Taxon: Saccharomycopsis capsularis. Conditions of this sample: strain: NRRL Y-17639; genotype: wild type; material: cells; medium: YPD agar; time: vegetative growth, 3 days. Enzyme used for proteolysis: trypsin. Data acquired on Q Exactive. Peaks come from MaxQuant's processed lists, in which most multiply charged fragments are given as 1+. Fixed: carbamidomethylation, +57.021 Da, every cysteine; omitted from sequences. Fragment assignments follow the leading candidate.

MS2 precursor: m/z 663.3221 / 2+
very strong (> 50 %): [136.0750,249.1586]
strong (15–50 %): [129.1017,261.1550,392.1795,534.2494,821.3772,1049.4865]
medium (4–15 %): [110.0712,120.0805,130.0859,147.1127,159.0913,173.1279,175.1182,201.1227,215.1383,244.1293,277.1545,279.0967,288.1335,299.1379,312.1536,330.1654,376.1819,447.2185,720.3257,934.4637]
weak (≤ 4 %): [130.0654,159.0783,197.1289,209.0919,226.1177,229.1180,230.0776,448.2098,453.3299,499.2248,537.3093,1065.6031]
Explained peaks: y1 (147.1127), y2 (261.1550), y3 (376.1819), y4 (447.2185), y5 (534.2494), y6 (720.3257), y7 (821.3772), y8 (934.4637), y9 (1049.4865), b2 (277.1545), b3 (392.1795), y1-H2O (129.1017), y1-NH3 (130.0859), y2-NH3 (244.1293), a2 (249.1586), LT-H2O internal (197.1289), DL-CO internal (201.1227), LT internal (215.1383), DL internal (229.1180), DN internal (230.0776), YD internal (279.0967), TW internal (288.1335), DLT-H2O internal (312.1536), DLT internal (330.1654), Imm-Y (136.0750), Imm-W (159.0913)
Peptide call: LYDLTWSADNK
Confidence in the match: 99%
Next best: none found
Modified residues: none | Formula: C60H88N14O20 | Cleavages seen: 9 of 10 | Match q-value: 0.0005 | Protein: Protein transport protein SEC31 (DASC09_040240, A0AAV5QPM1) | Location: 66-76 | Residues the ladder does not order: L1-Y2